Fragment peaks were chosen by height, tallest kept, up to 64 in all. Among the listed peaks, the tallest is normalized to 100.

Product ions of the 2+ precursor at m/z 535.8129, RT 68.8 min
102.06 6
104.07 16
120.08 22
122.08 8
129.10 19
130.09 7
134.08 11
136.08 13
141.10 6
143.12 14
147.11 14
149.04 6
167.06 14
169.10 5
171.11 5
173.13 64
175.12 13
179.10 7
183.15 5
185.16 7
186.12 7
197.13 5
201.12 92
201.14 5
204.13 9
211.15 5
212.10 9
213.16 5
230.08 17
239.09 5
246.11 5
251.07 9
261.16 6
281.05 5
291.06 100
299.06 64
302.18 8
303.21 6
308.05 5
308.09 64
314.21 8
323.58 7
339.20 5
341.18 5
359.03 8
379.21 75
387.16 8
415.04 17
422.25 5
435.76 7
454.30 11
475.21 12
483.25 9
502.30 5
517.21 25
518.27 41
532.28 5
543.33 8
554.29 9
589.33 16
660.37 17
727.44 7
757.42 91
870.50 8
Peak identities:
ion	m/z
b2	201.12
y8	757.42
y8²⁺	379.21
a2	173.13
y1-H2O	129.10
y7	660.37
y6	589.33
y1	147.11
internal PASNL	483.25
internal PASNLA	554.29
y2	204.13
b3	314.21
y9	870.50
y9²⁺	435.76
y2-H2O	186.12
y1-NH3	130.09
y5	502.30
Plausible peptides: {"SLLPASNLAGK": "99%"}
PTMs: none; Calculated mass: 1069.6132 Da; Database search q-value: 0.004; Source protein: Isoform 2 of Ribonucleoprotein PTB-binding 1 (RAVER1, Q8IY67-2); Species: Homo sapiens

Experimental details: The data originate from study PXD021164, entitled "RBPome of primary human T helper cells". The origin of the sample is Homo sapiens. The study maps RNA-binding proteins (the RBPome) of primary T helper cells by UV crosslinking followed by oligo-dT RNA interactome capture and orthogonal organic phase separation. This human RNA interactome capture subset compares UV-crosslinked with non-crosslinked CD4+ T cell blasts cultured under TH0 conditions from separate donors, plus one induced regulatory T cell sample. Conditions of this sample: material: CD4+ T helper cells (TH0 culture); treatment: UV crosslinking; extract: oligo-dT RNA interactome capture eluate, RNase treated. Proteins were cut into peptides with trypsin. Data were collected with HCD fragmentation on Q Exactive HF.